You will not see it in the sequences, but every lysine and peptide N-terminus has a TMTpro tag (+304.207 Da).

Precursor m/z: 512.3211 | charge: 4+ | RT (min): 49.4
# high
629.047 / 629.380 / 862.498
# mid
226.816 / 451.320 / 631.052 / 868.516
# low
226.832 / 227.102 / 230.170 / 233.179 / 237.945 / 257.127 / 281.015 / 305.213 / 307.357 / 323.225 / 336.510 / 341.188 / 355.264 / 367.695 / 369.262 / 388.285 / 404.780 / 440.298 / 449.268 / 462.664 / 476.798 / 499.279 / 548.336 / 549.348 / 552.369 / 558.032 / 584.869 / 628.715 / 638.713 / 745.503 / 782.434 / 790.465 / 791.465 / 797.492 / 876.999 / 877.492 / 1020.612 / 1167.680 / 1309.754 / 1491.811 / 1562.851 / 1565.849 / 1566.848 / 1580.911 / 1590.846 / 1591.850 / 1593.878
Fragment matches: 305.213 [cleaved tag] | 369.262 [b1^2+] | 404.780 [b2^2+] | 440.298 [b3^2+] | 549.348 [b5^2+] | 558.032 [b8^3+] | 584.869 [b6^2+] | 1020.612 [y7] | 1167.680 [y8] | 1309.754 [y10]
Proposed peptides: {"KAAFAAAKAER": 0.90}
Chemical formula: C74[13C]21H159N19[15N]6O23 | Calculated monoisotopic mass: 2045.2567 Da | Mass error: -0.7 ppm | Share of listed intensity explained: 10% | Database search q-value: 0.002 | Protein match: Small ribosomal subunit protein bS6 (rpsF, Q6MRP3) | Observed mass: 2045.255 Da | Residues the ladder does not order: A7-K8, A9-R11

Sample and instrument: Sample: Bdellovibrio bacteriovorus HD100. Sample details: strain: HD100 and K-12 MG1655; material: cell pellet; genotype: wild type; medium: Ca/HEPES buffer. Peptides were produced with trypsin as the protease. The instrument was Orbitrap Fusion Lumos.